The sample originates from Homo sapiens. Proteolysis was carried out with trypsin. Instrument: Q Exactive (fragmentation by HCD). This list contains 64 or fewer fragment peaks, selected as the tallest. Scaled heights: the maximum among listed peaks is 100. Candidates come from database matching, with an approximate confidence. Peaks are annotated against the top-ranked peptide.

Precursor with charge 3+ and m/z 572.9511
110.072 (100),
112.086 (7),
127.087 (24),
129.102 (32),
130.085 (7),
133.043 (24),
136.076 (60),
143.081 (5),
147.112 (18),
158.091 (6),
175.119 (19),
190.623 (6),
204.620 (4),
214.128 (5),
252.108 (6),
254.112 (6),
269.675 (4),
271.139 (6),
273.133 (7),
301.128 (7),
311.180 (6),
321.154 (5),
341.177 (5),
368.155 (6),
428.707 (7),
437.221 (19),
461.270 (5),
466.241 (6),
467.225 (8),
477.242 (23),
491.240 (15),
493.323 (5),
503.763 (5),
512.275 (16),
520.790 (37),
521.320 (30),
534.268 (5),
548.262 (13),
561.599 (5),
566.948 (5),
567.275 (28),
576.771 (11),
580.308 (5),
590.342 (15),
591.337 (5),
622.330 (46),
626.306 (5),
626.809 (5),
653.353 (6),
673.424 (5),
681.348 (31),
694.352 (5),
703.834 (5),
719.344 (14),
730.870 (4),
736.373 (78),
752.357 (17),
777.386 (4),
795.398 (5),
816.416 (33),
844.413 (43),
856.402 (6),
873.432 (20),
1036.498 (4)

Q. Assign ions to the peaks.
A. 175.119 y1 | 466.241 y3 | 622.330 y5 | 736.373 y6 | 873.432 y7 | 437.221 y7 2+ | 1036.498 y8 | 703.834 y11 2+ | 752.357 y12 2+ | 214.128 b1 | 311.180 b2 | 204.620 b3 2+ | 521.320 b4 | 681.348 b5 | 341.177 b5 2+ | 844.413 b6 | 491.240 b7 2+ | 548.262 b8 2+ | 576.771 b9 2+ | 626.306 b10 2+ | 158.091 y1-NH3 | 321.154 y2-NH3 | 719.344 y6-NH3 | 856.402 y7-NH3 | 428.707 y7-NH3 2+ | 493.323 a4 | 653.353 a5 | 816.416 a6 | 566.948 precursor-H2O 3+ | 567.275 precursor-NH3 3+ | 252.108 internal HN | 271.139 internal NGV | 273.133 internal YH-CO | 301.128 internal YH | 110.072 immonium H | 112.086 immonium R-NH3 | 133.043 immonium C(cam) | 136.076 immonium Y | 626.809 b10 2+ isotope

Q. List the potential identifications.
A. (cam)-RPPLC(cam)YHNGVQYR (confidence 0.85); else something unlisted (confidence 0.15)